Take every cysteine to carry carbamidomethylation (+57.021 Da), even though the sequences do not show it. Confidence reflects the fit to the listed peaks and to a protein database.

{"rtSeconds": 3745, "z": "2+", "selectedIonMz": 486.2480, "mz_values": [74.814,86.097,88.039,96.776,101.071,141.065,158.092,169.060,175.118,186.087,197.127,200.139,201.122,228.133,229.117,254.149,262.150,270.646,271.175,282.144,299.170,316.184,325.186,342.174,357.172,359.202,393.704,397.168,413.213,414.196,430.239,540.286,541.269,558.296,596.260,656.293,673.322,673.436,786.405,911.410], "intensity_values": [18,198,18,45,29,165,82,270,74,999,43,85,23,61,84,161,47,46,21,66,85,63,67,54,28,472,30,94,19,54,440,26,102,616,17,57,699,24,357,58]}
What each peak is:
  175.118 y1 +R
  262.150 y2 +S
  359.202 y3 +P
  430.239 y4 +A
  558.296 y5 +Q
  673.322 y6 +D
  786.405 y7 +I
  393.704 y7^2
  186.087 b2 +AN
  299.170 b3 +I
  414.196 b4 +D
  342.174 y3-NH3
  413.213 y4-NH3
  540.286 y5-H2O
  541.269 y5-NH3
  270.646 y5-H2O^2
  656.293 y6-NH3
  169.060 b2-NH3
  282.144 b3-NH3
  397.168 b4-NH3
  596.260 b6-NH3
  158.092 a2
  271.175 a3
  200.139 internal NI-CO
  201.122 internal ID-CO
  228.133 internal NI
  229.117 internal ID
  357.172 internal IDQ
  86.097 Imm-L/I
  88.039 Imm-D
  101.071 Imm-Q
Leading candidate: ANIDQAPSR [medium]; else ANLDQAPSR [very low]
The I/L forms fit the peaks equally well.

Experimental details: The sample: organism: Synechococcus; treatment: cyanophage infection. The sample was digested using trypsin. Data were collected with HCD fragmentation on Q Exactive.